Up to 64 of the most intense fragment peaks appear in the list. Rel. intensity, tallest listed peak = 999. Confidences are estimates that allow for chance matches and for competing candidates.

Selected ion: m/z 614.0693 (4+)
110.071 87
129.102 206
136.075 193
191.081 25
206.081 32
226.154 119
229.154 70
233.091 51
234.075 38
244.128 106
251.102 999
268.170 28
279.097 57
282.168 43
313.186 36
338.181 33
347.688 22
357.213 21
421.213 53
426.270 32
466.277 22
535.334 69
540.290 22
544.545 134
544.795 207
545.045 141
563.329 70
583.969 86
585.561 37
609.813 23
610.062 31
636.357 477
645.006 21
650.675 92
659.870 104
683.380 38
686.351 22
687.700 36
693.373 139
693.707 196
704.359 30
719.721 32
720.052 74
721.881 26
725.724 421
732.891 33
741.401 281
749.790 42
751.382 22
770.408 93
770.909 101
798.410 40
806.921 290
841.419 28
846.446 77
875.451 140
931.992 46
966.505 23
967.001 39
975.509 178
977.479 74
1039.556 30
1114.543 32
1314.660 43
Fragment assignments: 244.128 [y2+ +PQ] | 636.357 [y5+ +HRV] | 751.382 [y6+ +D] | 659.870 [y11++] | 741.401 [y12++ +Y] | 806.921 [y13++ +M] | 875.451 [y14++ +H] | 583.969 [y14+++] | 931.992 [y15++ +L] | 975.509 [y16++ +S] | 650.675 [y16+++] | 1039.556 [y17++ +K] | 693.373 [y17+++] | 725.724 [y18+++ +P] | 544.545 [y18++++] | 279.097 [b2+ +DY] | 704.359 [b6+] | 841.419 [b7+ +H] | 421.213 [b7++] | 732.891 [y12-NH3++] | 798.410 [y13-NH3++] | 966.505 [y16-H2O++] | 967.001 [y16-NH3++] | 686.351 [b6-H2O+] | 251.102 [a2+] | 609.813 [prec-NH3++++] | 226.154 [PK internal] | 313.186 [PKS internal] | 338.181 [SLH internal] | 426.270 [PKSL internal] | 466.277 [KSLH internal] | 563.329 [PKSLH internal] | 110.071 [H immonium] | 136.075 [Y immonium] | 544.795 [y18++++ isotope] | 545.045 [y18++++ 2nd isotope] | 610.062 [prec-NH3++++ isotope] | 693.707 [y17+++ isotope]
Top hit: DYPKSLHMYANRLLDHRVPQ
Chance of being right: 99%
Elemental formula: C109H169N33O30S
Monoisotopic mass: 2452.2434 Da
Mass error: +1.9 ppm
Cleavages seen: 11 of 19
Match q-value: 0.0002
From protein: Apolipoprotein B-100 (APOB, P04114)
Protein positions: 1199-1218

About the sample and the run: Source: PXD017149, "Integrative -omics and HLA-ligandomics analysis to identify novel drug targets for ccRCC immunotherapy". Sampled organism(s): Homo sapiens. Experimental condition: material: tumor tissue; clinical group: clear cell renal cell carcinoma; extract: HLA class II peptides (Tü39 and L243 immunoprecipitation). Digestion: none; peptides measured without protease treatment. Acquisition details: instrument LTQ Orbitrap, fragmentation HCD.